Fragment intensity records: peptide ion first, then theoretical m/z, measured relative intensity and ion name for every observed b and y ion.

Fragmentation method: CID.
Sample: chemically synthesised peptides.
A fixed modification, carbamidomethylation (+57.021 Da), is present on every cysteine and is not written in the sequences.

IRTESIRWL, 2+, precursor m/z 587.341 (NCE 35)
(250.645,0.001)[b4^2] (270.192,0.095)[b2] (294.161,0.002)[b5^2]
(294.187,0.002)[y4^2] (318.181,0.064)[y2] (350.703,0.007)[b6^2]
(371.240,0.035)[b3] (402.224,0.006)[y6^2] (428.754,0.547)[b7^2]
(474.282,0.120)[y3] (500.283,0.205)[b4] (521.793,0.231)[b8^2]
(530.799,1.000)[y8^2] (587.315,0.001)[b5] (587.366,0.001)[y4]
(674.398,0.262)[y5] (700.399,0.109)[b6] (803.441,0.081)[y6]
(856.500,0.017)[b7] (904.489,0.359)[y7] (1042.579,0.002)[b8]
(1060.590,0.001)[y8]

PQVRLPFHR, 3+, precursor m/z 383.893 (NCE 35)
(175.119,0.172)[y1] (226.119,0.158)[b2] (230.127,0.005)[y3^2]
(241.148,0.084)[b4^2] (278.653,0.071)[y4^2] (297.690,0.079)[b5^2]
(312.178,0.066)[y2] (325.187,0.025)[b3] (335.195,0.020)[y5^2]
(346.216,0.057)[b6^2] (413.246,0.126)[y6^2] (419.750,0.037)[b7^2]
(459.246,0.063)[y3] (462.780,0.987)[y7^2] (481.288,0.036)[b4]
(488.280,0.137)[b8^2] (526.809,1.000)[y8^2] (556.299,0.100)[y4]
(594.372,0.048)[b5] (669.383,0.021)[y5] (691.425,0.001)[b6]
(838.493,0.040)[b7]

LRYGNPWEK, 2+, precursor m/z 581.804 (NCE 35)
(270.192,0.105)[b2] (276.155,0.191)[y2] (280.147,0.014)[y4^2]
(302.664,0.010)[b5^2] (337.169,0.025)[y5^2] (351.190,0.218)[b6^2]
(365.680,0.003)[y6^2] (433.256,0.040)[b3] (444.230,0.166)[b7^2]
(447.211,0.004)[y7^2] (462.235,0.095)[y3] (490.277,0.063)[b4]
(508.751,0.346)[b8^2] (525.262,0.029)[y8^2] (559.287,0.659)[y4]
(604.320,0.989)[b5] (673.330,0.033)[y5] (701.373,0.116)[b6]
(730.352,0.074)[y6] (887.452,0.939)[b7] (893.415,0.273)[y7]
(1016.495,1.000)[b8] (1049.516,0.003)[y8]

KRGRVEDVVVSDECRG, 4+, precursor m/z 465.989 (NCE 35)
(166.780,0.002)[b4^3] (196.589,0.003)[y3^2] (232.140,0.019)[y2]
(249.667,0.001)[b4^2] (261.110,0.024)[y4^2] (281.159,0.001)[b7^3]
(285.203,0.003)[b2] (299.201,0.001)[b5^2] (314.182,0.012)[b8^3]
(318.624,0.165)[y5^2] (342.225,0.006)[b3] (347.205,0.123)[b9^3]
(362.140,0.448)[y6^2] (380.228,0.560)[b10^3] (392.171,0.240)[y3]
(409.239,0.394)[b11^3] (411.674,0.187)[y7^2] (421.236,0.054)[b7^2]
(447.581,0.487)[b12^3] (470.770,0.058)[b8^2] (490.595,0.471)[b13^3]
(498.326,0.003)[b4] (507.244,0.007)[y13^3] (510.743,0.007)[y9^2]
(520.304,1.000)[b9^2] (521.214,0.225)[y4] (526.251,0.003)[y14^3]
(569.838,0.899)[b10^2] (578.285,0.020)[y15^3] (597.394,0.016)[b5]
(613.354,0.179)[b11^2] (632.777,0.012)[y11^2] (636.241,0.164)[y5]
(670.868,0.087)[b12^2] (682.312,0.001)[y12^2] (723.273,0.215)[y6]
(726.437,0.007)[b6] (735.389,0.017)[b13^2] (760.362,0.001)[y13^2]
(815.404,0.001)[b14^2] (822.341,0.022)[y7] (841.464,0.001)[b7]
(1020.478,0.001)[y9]

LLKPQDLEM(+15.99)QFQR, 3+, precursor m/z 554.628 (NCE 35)
(175.119,0.054)[y1] (178.139,0.001)[b3^2] (225.627,0.003)[y3^2]
(227.175,0.102)[b2] (289.656,0.014)[y4^2] (290.694,0.001)[b5^2]
(303.178,0.094)[y2] (348.208,0.018)[b6^2] (355.270,0.095)[b3]
(363.174,0.161)[y5^2] (404.750,0.075)[b7^2] (427.695,0.076)[y6^2]
(450.246,0.195)[y3] (452.323,0.019)[b4] (469.271,0.111)[b8^2]
(484.237,0.065)[y7^2] (541.750,0.035)[y8^2] (542.789,0.123)[b9^2]
(578.305,0.192)[y4] (580.382,0.039)[b5] (605.780,0.002)[y9^2]
(606.818,0.089)[b10^2] (654.306,0.287)[y10^2] (680.352,0.091)[b11^2]
(695.409,0.085)[b6] (718.354,1.000)[y11^2] (725.340,0.249)[y5]
(744.382,0.137)[b12^2] (774.896,0.173)[y12^2] (808.493,0.086)[b7]
(854.383,0.119)[y6] (937.535,0.081)[b8] (967.467,0.007)[y7]
(1082.494,0.005)[y8] (1084.571,0.034)[b9] (1210.552,0.001)[y9]
(1212.629,0.002)[b10] (1307.605,0.001)[y10] (1359.698,0.018)[b11]

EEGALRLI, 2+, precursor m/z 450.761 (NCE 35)
(132.102,0.112)[y1] (245.186,0.239)[y2] (257.689,0.003)[y4^2]
(259.092,0.068)[b2] (293.208,0.005)[y5^2] (316.114,0.013)[b3]
(321.719,0.139)[y6^2] (328.672,0.011)[b6^2] (385.214,0.409)[b7^2]
(386.240,0.009)[y7^2] (387.151,0.037)[b4] (401.287,0.840)[y3]
(500.235,0.013)[b5] (514.371,1.000)[y4] (585.408,0.042)[y5]
(642.430,0.277)[y6] (656.336,0.122)[b6] (769.420,0.445)[b7]
(771.472,0.002)[y7]

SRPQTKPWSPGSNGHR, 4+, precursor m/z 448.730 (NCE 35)
(156.593,0.056)[y2^2] (161.752,0.001)[y4^3] (171.100,0.012)[b3^2]
(175.119,0.136)[y1] (185.103,0.103)[y3^2] (209.770,0.011)[y6^3]
(233.470,0.050)[b6^3] (235.130,0.007)[b4^2] (242.121,0.153)[y7^3]
(242.125,0.153)[y4^2] (244.140,0.323)[b2] (271.132,0.005)[y8^3]
(285.641,0.220)[y5^2] (285.653,0.220)[b5^2] (312.178,0.126)[y2]
(314.152,0.017)[y6^2] (327.847,0.014)[b8^3] (333.158,0.030)[y9^3]
(341.193,0.235)[b3] (349.701,0.070)[b6^2] (356.858,0.056)[b9^3]
(362.678,0.616)[y7^2] (365.509,0.545)[y10^3] (369.199,0.485)[y3]
(389.209,0.096)[b10^3] (398.227,0.056)[b7^2] (406.194,0.098)[y8^2]
(408.207,0.089)[y11^3] (408.216,0.089)[b11^3] (437.226,0.584)[b12^3]
(469.252,0.247)[b4] (475.241,0.028)[b13^3] (483.242,0.395)[y4]
(484.576,0.100)[y13^3] (491.267,0.142)[b8^2] (494.248,0.125)[b14^3]
(499.234,0.120)[y9^2] (516.927,0.237)[y14^3] (534.783,1.000)[b9^2]
(539.934,0.316)[b15^3] (547.760,0.876)[y10^2] (570.274,0.659)[y5]
(570.299,0.659)[b5] (583.309,0.019)[b10^2] (611.807,0.567)[y11^2]
(611.820,0.567)[b11^2] (627.296,0.205)[y6] (655.336,0.293)[b12^2]
(662.331,0.009)[y12^2] (698.394,0.324)[b6] (712.357,0.048)[b13^2]
(724.349,0.179)[y7] (726.361,0.033)[y13^2] (740.868,0.028)[b14^2]
(795.447,0.025)[b7] (809.398,0.003)[b15^2] (811.381,0.108)[y8]
(981.526,0.010)[b8] (997.460,0.005)[y9] (1068.558,0.006)[b9]
(1094.513,0.001)[y10]

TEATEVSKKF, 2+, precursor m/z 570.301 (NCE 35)
(166.086,0.023)[y1] (231.098,0.635)[b2] (294.181,0.257)[y2]
(302.135,0.242)[b3] (304.692,0.002)[y5^2] (403.182,0.080)[b4]
(419.737,0.057)[y7^2] (422.276,0.099)[y3] (423.714,0.030)[b8^2]
(455.256,1.000)[y8^2] (487.761,0.342)[b9^2] (509.308,0.346)[y4]
(519.777,0.145)[y9^2] (532.225,0.088)[b5] (608.377,0.443)[y5]
(631.293,0.120)[b6] (718.325,0.054)[b7] (737.419,0.316)[y6]
(838.467,0.446)[y7] (846.420,0.140)[b8] (909.504,0.920)[y8]
(974.515,0.128)[b9] (1038.547,0.017)[y9]